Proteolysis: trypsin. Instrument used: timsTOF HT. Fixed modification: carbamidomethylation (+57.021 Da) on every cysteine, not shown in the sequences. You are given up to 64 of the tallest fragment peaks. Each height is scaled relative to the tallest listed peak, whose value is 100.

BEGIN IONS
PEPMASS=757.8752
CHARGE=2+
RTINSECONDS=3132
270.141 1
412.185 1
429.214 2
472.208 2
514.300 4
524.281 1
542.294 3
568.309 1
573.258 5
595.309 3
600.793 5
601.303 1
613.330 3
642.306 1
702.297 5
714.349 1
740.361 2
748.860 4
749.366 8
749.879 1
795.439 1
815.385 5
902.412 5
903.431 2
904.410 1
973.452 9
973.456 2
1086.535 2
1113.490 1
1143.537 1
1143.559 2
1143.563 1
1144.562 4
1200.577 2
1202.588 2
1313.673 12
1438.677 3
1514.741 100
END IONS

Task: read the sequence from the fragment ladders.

Precursor m/z = 757.8752, charge = 2+, neutral mass = 1513.736 Da.

The y series is read from the C-terminus and starts from water plus a proton (19.018):
y(n) 472.208: +453.190 = a gap that this step does not resolve
y(n) 573.258: +101.050 = T
y(n) 702.297: +129.039 = E
y(n) 815.385: +113.088 = L/I
y(n) 902.412: +87.027 = S
y(n) 973.452: +71.040 = A
y(n) 1086.535: +113.083 = L/I
y(n) 1143.559: +57.024 = G
y(n) 1200.577: +57.018 = G
y(n) 1313.673: +113.096 = L/I
The whole peptide (MH+) lies 201.07 above the last y ion, matching perhaps N + S (order unknown)

b series read N-terminus first; origin at a proton (1.007):
b(n) 429.214: +428.207 = a gap that this step does not resolve
b(n) 542.294: +113.080 = L/I
b(n) 613.330: +71.036 = A

So far the sequence reads <gap 201.07>LGGLASLET<gap 453.190>, with masses in place of the unread parts. L stands for leucine or isoleucine, which have the same mass.

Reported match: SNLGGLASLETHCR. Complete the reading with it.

201.07 Da is SN, whose residues add up to 201.075.
453.190 Da is HC[+57.0215]R, whose residues add up to 453.191.
The peptide's calculated mass is 1513.731 Da.

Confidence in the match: secure
Matched peaks: b5-NH3 (412.185), b5 (429.214), y3 (472.208), a6 (514.300), b6-H2O (524.281), b6 (542.294), y4 (573.258), y11++ (600.793), b7 (613.330), y5 (702.297), y13++ (714.349), parent-H2O++ (748.860), parent-NH3++ (749.366), b9-H2O (795.439), y6 (815.385), y7 (902.412), y8 (973.452), y9 (1086.535), y10 (1143.559), y11 (1200.577), y12 (1313.673), parent (1514.741)